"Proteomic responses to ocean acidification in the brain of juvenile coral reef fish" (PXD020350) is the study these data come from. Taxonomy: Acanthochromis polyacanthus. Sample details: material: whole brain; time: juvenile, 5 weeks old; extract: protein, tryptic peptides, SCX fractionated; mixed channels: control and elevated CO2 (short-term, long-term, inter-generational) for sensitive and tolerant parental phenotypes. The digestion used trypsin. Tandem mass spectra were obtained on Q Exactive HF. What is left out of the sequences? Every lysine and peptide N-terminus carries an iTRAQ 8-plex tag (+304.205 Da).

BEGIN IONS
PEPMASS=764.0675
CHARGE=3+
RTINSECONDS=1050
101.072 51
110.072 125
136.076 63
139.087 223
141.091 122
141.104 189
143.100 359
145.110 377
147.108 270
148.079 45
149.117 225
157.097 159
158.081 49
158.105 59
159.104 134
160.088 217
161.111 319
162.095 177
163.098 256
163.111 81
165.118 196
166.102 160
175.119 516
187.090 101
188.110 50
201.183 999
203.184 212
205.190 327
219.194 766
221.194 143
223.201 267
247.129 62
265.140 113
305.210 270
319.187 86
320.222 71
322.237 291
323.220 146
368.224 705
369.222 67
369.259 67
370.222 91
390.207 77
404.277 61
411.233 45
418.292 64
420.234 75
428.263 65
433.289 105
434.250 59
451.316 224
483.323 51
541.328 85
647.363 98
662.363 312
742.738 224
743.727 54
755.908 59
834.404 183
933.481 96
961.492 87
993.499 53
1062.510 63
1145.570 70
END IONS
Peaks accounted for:
- imm. Q, 101.072
- y1, 175.119
- tag ion, 305.210
- b1 2+, 369.259
- y4-NH3, 411.233
- y4, 428.263
- b2 2+, 433.289
- b4 2+, 541.328
- y6, 662.363
- parent-CH4SO 3+, 742.738
- y8, 834.404
- y9, 933.481
- y10, 1062.510
Interpretation: KQSEM[Oxidation]EVGDSFGPVR
Chance of being right: 90%
Lower-ranked matches: none
Modifications: oxidation on M5; Formula: C84[13C]14H160N26[15N]2O32S; Monoisotopic mass: 2289.1885 Da; Mass error: -3.4 ppm; Share of listed intensity explained: 18%; Backbone bonds with an ion: 9 of 14; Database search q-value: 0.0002